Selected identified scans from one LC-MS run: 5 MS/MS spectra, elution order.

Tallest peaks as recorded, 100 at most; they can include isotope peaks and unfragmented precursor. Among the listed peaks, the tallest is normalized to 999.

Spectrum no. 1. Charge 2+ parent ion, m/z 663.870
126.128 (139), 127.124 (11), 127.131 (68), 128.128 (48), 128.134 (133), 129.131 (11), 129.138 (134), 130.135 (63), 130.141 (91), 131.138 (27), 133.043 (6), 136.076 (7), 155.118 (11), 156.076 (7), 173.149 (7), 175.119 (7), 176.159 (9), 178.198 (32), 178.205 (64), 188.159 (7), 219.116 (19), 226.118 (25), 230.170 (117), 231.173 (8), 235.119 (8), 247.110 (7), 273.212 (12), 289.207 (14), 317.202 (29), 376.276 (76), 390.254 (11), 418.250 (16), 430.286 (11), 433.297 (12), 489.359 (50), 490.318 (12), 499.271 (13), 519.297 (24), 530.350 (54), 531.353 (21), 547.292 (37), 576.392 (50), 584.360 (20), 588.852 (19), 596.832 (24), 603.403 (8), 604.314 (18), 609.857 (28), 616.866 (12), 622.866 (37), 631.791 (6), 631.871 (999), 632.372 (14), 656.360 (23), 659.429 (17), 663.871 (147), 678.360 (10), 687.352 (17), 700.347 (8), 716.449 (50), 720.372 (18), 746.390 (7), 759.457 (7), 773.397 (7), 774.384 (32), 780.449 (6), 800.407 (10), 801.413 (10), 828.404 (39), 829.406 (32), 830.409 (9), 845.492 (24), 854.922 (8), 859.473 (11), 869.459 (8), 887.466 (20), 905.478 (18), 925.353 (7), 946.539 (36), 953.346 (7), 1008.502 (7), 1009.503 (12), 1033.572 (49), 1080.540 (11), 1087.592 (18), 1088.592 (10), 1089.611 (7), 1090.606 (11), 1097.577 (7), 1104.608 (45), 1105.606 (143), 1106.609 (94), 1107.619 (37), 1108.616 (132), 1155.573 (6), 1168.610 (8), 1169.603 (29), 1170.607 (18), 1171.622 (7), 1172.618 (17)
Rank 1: (+229.16)-STEGM(+15.99)SLK(+229.16)
P(correct): 0.90
Explained peaks: {"376.28": "y1", "489.36": "y2", "576.39": "y3", "780.45": "y5", "317.20": "b1", "418.25": "b2", "547.29": "b3", "604.31": "b4", "659.43": "y4-CH4SO", "716.45": "y5-CH4SO", "845.49": "y6-CH4SO", "946.54": "y7-CH4SO", "687.35": "b5-CH4SO", "774.38": "b6-CH4SO", "887.47": "b7-CH4SO", "289.21": "a1", "390.25": "a2", "519.30": "a3", "631.87": "precursor-CH4SO++", "663.87": "precursor++", "230.17": "cleaved tag", "126.13": "reporter ion", "127.12": "reporter ion", "127.13": "reporter ion", "128.13": "reporter ion", "128.13": "reporter ion", "129.13": "reporter ion", "129.14": "reporter ion", "130.14": "reporter ion", "130.14": "reporter ion", "131.14": "reporter ion", "231.17": "cleaved tag M+1", "632.37": "precursor-CH4SO++ M+1"}

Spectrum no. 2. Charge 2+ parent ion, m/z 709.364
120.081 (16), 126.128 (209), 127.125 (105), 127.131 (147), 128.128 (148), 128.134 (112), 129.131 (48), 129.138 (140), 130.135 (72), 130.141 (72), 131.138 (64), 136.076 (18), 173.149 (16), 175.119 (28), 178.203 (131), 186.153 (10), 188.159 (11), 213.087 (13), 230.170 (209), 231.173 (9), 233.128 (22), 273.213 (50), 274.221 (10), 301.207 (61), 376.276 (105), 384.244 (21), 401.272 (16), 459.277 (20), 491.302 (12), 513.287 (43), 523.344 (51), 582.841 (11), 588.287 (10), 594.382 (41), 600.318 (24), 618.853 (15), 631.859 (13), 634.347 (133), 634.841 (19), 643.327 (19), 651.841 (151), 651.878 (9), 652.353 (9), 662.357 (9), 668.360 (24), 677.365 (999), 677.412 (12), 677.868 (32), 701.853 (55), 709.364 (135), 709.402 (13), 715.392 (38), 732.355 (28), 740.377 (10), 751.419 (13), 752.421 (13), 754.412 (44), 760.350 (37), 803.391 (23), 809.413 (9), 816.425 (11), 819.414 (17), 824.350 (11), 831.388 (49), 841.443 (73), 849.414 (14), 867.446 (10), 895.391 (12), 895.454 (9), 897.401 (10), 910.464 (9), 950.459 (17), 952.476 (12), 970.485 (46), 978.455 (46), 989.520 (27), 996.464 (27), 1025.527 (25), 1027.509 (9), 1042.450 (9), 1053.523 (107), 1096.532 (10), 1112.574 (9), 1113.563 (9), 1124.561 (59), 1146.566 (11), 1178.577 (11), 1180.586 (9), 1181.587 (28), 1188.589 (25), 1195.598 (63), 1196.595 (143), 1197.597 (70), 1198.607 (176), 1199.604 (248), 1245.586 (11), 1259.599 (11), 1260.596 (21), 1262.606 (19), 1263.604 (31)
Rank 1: (+229.16)-AM(+15.99)ESC(+57.02)AFK(+229.16)
P(correct): 0.90
Explained peaks: {"376.28": "y1", "523.34": "y2", "594.38": "y3", "754.41": "y4", "841.44": "y5", "970.49": "y6", "301.21": "b1", "824.35": "b5", "895.39": "b6", "1042.45": "b7", "952.48": "y6-H2O", "1053.52": "y7-CH4SO", "384.24": "b2-CH4SO", "513.29": "b3-CH4SO", "600.32": "b4-CH4SO", "760.35": "b5-CH4SO", "831.39": "b6-CH4SO", "978.46": "b7-CH4SO", "273.21": "a1", "677.37": "precursor-CH4SO++", "709.36": "precursor++", "120.08": "imm. F", "230.17": "cleaved tag", "126.13": "reporter ion", "127.13": "reporter ion", "127.13": "reporter ion", "128.13": "reporter ion", "128.13": "reporter ion", "129.13": "reporter ion", "129.14": "reporter ion", "130.14": "reporter ion", "130.14": "reporter ion", "131.14": "reporter ion", "231.17": "cleaved tag M+1", "677.87": "precursor-CH4SO++ M+1"}

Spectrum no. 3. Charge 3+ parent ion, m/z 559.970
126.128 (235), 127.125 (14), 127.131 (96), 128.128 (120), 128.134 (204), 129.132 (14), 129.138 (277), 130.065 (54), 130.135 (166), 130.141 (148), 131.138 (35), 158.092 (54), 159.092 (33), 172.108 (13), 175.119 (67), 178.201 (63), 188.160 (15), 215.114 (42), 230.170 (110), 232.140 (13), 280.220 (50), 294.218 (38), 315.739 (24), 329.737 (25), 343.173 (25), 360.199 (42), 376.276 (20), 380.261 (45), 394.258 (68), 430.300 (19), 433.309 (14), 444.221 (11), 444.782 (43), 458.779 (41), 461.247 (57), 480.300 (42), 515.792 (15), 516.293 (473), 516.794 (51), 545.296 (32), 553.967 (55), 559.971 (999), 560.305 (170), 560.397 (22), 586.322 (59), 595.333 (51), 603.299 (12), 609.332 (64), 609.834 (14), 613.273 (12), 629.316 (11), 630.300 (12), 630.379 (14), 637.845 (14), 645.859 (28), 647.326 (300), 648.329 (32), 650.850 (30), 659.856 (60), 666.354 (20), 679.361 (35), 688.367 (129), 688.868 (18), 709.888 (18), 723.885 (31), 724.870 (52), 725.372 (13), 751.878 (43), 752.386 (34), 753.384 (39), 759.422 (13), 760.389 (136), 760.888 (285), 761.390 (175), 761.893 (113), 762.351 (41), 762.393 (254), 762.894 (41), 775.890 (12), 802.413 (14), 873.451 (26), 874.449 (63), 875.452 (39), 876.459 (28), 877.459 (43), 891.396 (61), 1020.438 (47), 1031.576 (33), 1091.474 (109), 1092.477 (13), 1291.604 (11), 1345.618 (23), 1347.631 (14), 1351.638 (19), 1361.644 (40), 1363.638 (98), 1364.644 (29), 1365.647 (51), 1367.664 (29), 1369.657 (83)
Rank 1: (+229.16)-K(+229.16)AEEDWTGAGR
P(correct): 0.99
Explained peaks: {"175.12": "y1", "232.14": "y2", "360.20": "y4", "461.25": "y5", "647.33": "y6", "762.35": "y7", "891.40": "y8", "1020.44": "y9", "1091.47": "y10", "294.22": "b1++", "329.74": "b2++", "394.26": "b3++", "458.78": "b4++", "1031.58": "b5", "516.29": "b5++", "609.33": "b6++", "659.86": "b7++", "688.37": "b8++", "723.89": "b9++", "158.09": "y1-NH3", "215.11": "y2-NH3", "343.17": "y4-NH3", "444.22": "y5-NH3", "629.32": "y6-H2O", "630.30": "y6-NH3", "650.85": "b7-H2O++", "679.36": "b8-H2O++", "553.97": "precursor-H2O+++", "559.97": "precursor+++", "159.09": "imm. W", "230.17": "cleaved tag", "126.13": "reporter ion", "127.13": "reporter ion", "127.13": "reporter ion", "128.13": "reporter ion", "128.13": "reporter ion", "129.13": "reporter ion", "129.14": "reporter ion", "130.14": "reporter ion", "130.14": "reporter ion", "131.14": "reporter ion", "516.79": "b5++ M+1", "560.31": "precursor+++ M+1", "609.83": "b6++ M+1", "648.33": "y6 M+1", "688.87": "b8++ M+1", "1092.48": "y10 M+1"}

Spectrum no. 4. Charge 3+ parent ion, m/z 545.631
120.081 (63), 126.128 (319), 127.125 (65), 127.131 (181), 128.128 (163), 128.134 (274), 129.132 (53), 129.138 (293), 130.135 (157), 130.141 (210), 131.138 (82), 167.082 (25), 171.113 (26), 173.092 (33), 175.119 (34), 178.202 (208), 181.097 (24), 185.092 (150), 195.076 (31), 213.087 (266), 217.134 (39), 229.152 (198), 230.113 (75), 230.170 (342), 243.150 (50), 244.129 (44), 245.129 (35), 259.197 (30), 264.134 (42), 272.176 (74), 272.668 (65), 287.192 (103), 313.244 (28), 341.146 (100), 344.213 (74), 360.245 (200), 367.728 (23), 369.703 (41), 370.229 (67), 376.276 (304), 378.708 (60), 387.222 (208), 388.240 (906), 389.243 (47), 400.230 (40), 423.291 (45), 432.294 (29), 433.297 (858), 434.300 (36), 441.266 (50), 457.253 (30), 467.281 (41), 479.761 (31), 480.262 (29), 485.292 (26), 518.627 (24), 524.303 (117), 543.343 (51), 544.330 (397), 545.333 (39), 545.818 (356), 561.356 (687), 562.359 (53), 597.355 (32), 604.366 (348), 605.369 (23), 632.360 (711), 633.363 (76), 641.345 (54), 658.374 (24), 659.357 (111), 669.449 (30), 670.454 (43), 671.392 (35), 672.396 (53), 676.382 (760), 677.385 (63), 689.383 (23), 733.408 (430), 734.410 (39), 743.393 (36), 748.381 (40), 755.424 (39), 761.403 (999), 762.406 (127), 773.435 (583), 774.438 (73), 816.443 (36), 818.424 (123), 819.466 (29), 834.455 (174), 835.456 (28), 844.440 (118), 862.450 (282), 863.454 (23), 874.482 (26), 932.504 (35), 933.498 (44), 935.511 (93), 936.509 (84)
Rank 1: (+229.16)-GTPFETPDQGK(+229.16)
P(correct): 0.99
Explained peaks: {"376.28": "y1", "433.30": "y2", "561.36": "y3", "676.38": "y4", "773.44": "y5", "387.22": "y5++", "874.48": "y6", "287.19": "b1", "388.24": "b2", "485.29": "b3", "632.36": "b4", "761.40": "b5", "862.45": "b6", "543.34": "y3-H2O", "272.67": "y3-NH3++", "658.37": "y4-H2O", "659.36": "y4-NH3", "755.42": "y5-H2O", "378.71": "y5-NH3++", "370.23": "b2-H2O", "467.28": "b3-H2O", "743.39": "b5-H2O", "844.44": "b6-H2O", "259.20": "a1", "360.25": "a2", "604.37": "a4", "733.41": "a5", "834.46": "a6", "185.09": "int PD-CO", "213.09": "int PD", "217.13": "int PF-CO", "245.13": "int PF", "341.15": "int PDQ", "120.08": "imm. F", "230.17": "cleaved tag", "126.13": "reporter ion", "127.13": "reporter ion", "127.13": "reporter ion", "128.13": "reporter ion", "128.13": "reporter ion", "129.13": "reporter ion", "129.14": "reporter ion", "130.14": "reporter ion", "130.14": "reporter ion", "131.14": "reporter ion", "389.24": "b2 M+1", "434.30": "y2 M+1", "562.36": "y3 M+1", "605.37": "a4 M+1", "633.36": "b4 M+1", "677.39": "y4 M+1", "734.41": "a5 M+1", "762.41": "b5 M+1", "774.44": "y5 M+1", "835.46": "a6 M+1", "863.45": "b6 M+1"}

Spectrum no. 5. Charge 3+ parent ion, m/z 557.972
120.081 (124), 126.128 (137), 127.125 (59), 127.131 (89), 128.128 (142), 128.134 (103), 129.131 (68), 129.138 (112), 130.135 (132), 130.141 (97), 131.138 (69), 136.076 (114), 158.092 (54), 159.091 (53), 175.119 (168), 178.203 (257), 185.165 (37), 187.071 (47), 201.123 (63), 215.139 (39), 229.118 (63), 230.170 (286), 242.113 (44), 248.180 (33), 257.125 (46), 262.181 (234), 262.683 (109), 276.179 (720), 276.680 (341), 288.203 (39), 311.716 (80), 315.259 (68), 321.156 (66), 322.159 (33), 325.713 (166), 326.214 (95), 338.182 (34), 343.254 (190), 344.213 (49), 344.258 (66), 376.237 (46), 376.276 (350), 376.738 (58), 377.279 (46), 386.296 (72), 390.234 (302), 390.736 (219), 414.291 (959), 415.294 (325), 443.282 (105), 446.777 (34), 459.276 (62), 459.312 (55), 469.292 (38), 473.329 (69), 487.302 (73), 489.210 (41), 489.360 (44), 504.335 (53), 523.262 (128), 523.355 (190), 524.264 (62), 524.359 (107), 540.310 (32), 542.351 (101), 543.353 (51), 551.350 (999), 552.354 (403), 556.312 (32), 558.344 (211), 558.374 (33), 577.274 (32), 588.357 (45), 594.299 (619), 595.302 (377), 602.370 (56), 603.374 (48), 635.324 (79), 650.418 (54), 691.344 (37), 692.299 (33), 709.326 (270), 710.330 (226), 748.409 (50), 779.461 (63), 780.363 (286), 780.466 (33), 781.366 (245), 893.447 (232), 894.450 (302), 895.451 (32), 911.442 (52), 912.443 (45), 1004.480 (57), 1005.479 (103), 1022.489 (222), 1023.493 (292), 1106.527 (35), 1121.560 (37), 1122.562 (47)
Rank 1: (+229.16)-IAHVELADAGQYR
P(correct): 0.99
Explained peaks: {"175.12": "y1", "338.18": "y2", "523.26": "y4", "594.30": "y5", "709.33": "y6", "780.36": "y7", "893.45": "y8", "1022.49": "y9", "1121.56": "y10", "343.25": "b1", "414.29": "b2", "551.35": "b3", "276.18": "b3++", "650.42": "b4", "325.71": "b4++", "779.46": "b5", "390.23": "b5++", "446.78": "b6++", "158.09": "y1-NH3", "321.16": "y2-NH3", "577.27": "y5-NH3", "692.30": "y6-NH3", "1004.48": "y9-H2O", "315.26": "a1", "386.30": "a2", "523.36": "a3", "187.07": "int AD", "201.12": "int VE-CO", "229.12": "int VE", "257.13": "int AGQ", "136.08": "imm. Y", "230.17": "cleaved tag", "126.13": "reporter ion", "127.13": "reporter ion", "127.13": "reporter ion", "128.13": "reporter ion", "128.13": "reporter ion", "129.13": "reporter ion", "129.14": "reporter ion", "130.14": "reporter ion", "130.14": "reporter ion", "131.14": "reporter ion", "276.68": "b3++ M+1", "322.16": "y2-NH3 M+1", "326.21": "b4++ M+1", "344.26": "b1 M+1", "390.74": "b5++ M+1", "415.29": "b2 M+1", "524.26": "y4 M+1", "524.36": "a3 M+1", "552.35": "b3 M+1", "595.30": "y5 M+1", "710.33": "y6 M+1", "780.47": "b5 M+1", "781.37": "y7 M+1", "1122.56": "y10 M+1"}

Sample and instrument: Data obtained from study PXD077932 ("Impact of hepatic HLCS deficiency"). The sample was sourced from Mus musculus. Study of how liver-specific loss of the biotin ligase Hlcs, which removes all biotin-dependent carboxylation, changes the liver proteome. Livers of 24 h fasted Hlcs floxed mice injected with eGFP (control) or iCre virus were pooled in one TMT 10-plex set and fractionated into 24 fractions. Experimental condition: run type: fraction series; material: liver; genotype: Hlcs floxed; time: 24 h fasted; tmt mix: eGFP-injected control and iCre-injected Hlcs liver knockout; fraction: 13. Cleavage enzyme: trypsin. The instrument in this experiment was Orbitrap Fusion Lumos; ions were fragmented by HCD.